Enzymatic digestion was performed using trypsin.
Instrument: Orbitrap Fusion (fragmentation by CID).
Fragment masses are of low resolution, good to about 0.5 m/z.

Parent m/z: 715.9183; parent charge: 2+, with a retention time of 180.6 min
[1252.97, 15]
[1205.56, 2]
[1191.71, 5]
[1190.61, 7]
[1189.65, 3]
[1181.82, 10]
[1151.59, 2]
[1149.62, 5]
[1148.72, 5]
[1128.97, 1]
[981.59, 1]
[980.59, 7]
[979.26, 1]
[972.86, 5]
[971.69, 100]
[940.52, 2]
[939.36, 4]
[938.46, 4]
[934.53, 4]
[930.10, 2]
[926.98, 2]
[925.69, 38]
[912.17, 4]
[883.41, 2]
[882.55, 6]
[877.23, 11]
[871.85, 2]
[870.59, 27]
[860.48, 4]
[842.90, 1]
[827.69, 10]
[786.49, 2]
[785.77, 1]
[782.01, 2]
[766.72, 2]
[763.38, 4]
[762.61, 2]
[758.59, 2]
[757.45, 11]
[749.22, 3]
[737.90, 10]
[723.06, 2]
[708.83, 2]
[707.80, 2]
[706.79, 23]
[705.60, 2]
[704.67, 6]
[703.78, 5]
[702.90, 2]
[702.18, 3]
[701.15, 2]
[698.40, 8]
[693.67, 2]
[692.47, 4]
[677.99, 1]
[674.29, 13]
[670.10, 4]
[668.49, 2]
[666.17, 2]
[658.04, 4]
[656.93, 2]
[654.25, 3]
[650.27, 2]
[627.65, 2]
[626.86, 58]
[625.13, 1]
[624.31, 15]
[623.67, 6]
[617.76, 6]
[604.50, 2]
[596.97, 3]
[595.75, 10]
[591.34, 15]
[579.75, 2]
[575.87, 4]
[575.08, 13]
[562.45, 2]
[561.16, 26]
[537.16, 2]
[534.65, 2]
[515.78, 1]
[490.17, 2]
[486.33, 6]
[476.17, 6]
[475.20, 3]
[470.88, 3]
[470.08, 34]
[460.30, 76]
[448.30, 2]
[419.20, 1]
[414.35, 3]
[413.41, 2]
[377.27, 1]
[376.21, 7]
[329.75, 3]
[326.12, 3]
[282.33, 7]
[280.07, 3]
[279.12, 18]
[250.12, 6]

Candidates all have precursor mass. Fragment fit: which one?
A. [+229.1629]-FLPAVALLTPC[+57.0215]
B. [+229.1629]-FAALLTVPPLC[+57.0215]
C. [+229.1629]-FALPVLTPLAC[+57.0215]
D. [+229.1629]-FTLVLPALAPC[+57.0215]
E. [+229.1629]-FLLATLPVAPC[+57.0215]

Option C.

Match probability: 0.99
Peak labels: y2 = 250.12, y4 = 460.30, y6 = 674.29, b2 = 448.30, b5 = 757.45, b7 = 971.69, b9 = 1181.82, b10 = 1252.97, y5 or b3 = 561.16, y8 or b6 = 870.59, prec-H2O(2+) = 706.79, b5+i = 758.59, b7+i = 972.86